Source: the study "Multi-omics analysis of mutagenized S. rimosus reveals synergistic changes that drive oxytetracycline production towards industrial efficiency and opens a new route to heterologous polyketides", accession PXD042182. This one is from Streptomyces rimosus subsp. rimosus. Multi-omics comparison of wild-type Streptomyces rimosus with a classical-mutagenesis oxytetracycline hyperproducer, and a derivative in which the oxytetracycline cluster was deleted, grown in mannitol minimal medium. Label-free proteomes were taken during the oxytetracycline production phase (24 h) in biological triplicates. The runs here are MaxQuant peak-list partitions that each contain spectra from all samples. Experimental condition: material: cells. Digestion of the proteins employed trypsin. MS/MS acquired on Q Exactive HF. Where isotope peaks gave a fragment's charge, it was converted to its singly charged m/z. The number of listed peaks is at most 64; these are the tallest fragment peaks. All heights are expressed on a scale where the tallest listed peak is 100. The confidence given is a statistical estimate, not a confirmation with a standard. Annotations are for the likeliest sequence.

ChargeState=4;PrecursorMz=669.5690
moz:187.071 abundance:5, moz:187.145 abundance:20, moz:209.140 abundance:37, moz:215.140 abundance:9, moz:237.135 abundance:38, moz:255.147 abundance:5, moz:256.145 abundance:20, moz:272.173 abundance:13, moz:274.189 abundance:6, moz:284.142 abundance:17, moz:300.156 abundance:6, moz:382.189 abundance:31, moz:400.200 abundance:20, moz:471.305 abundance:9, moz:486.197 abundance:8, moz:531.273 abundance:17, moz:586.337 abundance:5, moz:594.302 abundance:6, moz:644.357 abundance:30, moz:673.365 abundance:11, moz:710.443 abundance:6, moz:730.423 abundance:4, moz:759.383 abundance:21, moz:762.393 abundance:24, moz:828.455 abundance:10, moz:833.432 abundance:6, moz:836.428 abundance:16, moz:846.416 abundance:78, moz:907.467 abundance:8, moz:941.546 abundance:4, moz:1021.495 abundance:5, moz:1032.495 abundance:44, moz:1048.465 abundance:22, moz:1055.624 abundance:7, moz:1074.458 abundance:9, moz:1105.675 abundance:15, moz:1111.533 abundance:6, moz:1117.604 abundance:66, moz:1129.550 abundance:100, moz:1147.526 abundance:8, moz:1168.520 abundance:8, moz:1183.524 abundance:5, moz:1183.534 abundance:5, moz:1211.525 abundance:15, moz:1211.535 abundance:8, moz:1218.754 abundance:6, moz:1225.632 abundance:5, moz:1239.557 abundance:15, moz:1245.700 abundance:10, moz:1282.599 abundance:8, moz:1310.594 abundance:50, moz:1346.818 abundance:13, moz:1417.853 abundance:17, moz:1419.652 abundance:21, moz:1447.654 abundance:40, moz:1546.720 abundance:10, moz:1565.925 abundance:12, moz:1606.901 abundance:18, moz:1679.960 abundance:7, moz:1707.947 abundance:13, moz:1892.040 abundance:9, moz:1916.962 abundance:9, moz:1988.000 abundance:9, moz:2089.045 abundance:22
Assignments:
ion	m/z
y2 +PR	272.173
y4 +C(cam)V	531.273
y5 +L	644.357
y6 +D	759.383
y7 +S	846.416
y8 +W	1032.495
y9 +P	1129.550
b2 +HV	237.135
b3 +Y	400.200
b11	1168.520
b12 +A	1239.557
b13 +A	1310.594
b14 +H	1447.654
b15 +V	1546.720
y2-NH3	255.147
y9-H2O	1111.533
b3-H2O	382.189
a2	209.140
a13	1282.599
a14	1419.652
int. PW-CO	256.145
int. PW	284.142
int. PWSD	486.197
Match: HVYPTGDGGFHAAHVPWSDLC(cam)VPR, firm
Modified residues: carbamidomethylation on C21
Theoretical neutral mass: 2674.2499 Da
Precursor mass error: -1.1 ppm
Backbone bonds with an ion: 13 of 23
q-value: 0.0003
From protein: Decarbamoylnovobiocin carbamoyltransferase (novN, A0ABY3YVV6)
Position in protein: 218-241
Species: Streptomyces rimosus
Observed mass: 2674.247 Da
Order not fixed by the main ion series: H1-V2, P4-H11, C21-V22, P23-R24